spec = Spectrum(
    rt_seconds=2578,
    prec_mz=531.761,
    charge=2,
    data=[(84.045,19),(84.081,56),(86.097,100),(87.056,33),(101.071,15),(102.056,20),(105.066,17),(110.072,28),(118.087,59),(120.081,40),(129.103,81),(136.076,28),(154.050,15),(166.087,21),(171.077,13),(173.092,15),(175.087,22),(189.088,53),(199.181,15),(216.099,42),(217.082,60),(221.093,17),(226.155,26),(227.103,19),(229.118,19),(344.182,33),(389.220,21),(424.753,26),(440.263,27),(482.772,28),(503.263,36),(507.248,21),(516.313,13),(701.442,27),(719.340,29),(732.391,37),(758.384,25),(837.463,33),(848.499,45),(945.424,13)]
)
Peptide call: SENPKYPEV
Confidence: 0.99
PTMs: none
Molecular formula: C47H71N11O17
Calculated monoisotopic mass: 1061.5029 Da
Backbone bonds with an ion: 5 of 8
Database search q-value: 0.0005
Protein match: Transmembrane protein 43 (TMEM43, Q9BTV4)
Position in protein: 228-236
Organism: Homo sapiens
Stretches of unproven order: S1-E2, P4-K5, P7-E8
Fragment annotation:
84.05: E-H2O immonium
84.08: K-NH3 immonium
87.06: N immonium
102.06: E immonium
118.09: y1
136.08: Y immonium
189.09: a2
217.08: b2
229.12: y2-H2O
344.18: y3
389.22: internal PKY
503.26: internal NPKY
507.25: y4
719.34: b6
732.39: y6
945.42: b8

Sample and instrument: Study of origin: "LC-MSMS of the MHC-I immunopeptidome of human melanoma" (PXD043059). Sample source (organism): Homo sapiens. Sample conditions: extract: MHC class I immunoprecipitated peptides. Note that the peptides were measured with no protease digestion. Instrument used: orbitrap.